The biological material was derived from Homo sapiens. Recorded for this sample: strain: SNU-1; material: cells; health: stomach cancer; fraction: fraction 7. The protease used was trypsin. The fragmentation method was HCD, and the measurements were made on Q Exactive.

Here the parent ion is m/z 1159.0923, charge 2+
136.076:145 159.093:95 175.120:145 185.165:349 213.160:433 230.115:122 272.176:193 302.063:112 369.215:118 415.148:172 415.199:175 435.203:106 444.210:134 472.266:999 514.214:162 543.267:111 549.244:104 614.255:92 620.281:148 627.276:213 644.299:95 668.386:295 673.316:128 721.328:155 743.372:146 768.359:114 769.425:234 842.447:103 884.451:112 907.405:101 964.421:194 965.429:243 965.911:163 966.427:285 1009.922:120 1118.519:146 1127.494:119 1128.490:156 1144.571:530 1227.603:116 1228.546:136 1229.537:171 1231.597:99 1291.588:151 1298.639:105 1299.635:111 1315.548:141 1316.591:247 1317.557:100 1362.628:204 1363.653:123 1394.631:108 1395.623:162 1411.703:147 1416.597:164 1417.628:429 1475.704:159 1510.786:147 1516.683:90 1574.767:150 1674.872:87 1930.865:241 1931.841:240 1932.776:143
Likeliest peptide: WLDTQVVLAM[Oxidation]PYDTPVPGYK[Label:13C(6)15N(2)]
Estimated probability: 0.99
Other contenders: none close
Modified residues: oxidation on M10 and a heavy SILAC label on K20 | Monoisotopic mass: 2316.1592 Da | Mass error: +4.7 ppm | Cleavages seen: 11 of 19 | Taxon: Homo sapiens | Observed mass: 2316.170 Da | Residues whose order the peaks leave open: W1-D3, T4-Q5, P11-Y12, P15-V16, P17-K20
Fragment annotation: 472.266 y4+ | 668.386 y6+ | 769.425 y7+ | 884.451 y8+ | 1144.571 y10+ | 1291.588 y11+ | 1362.628 y12+ | 1475.704 y13+ | 1574.767 y14+ | 415.199 b3+ | 644.299 b5+ | 743.372 b6+ | 842.447 b7+ | 1227.603 y11-CH4SO+ | 1298.639 y12-CH4SO+ | 673.316 y12-NH3++ | 1510.786 y14-CH4SO+ | 627.276 b5-NH3+ | 272.176 a2+ | 136.076 immonium Y | 159.093 immonium W | 1299.635 y12-CH4SO+ M+1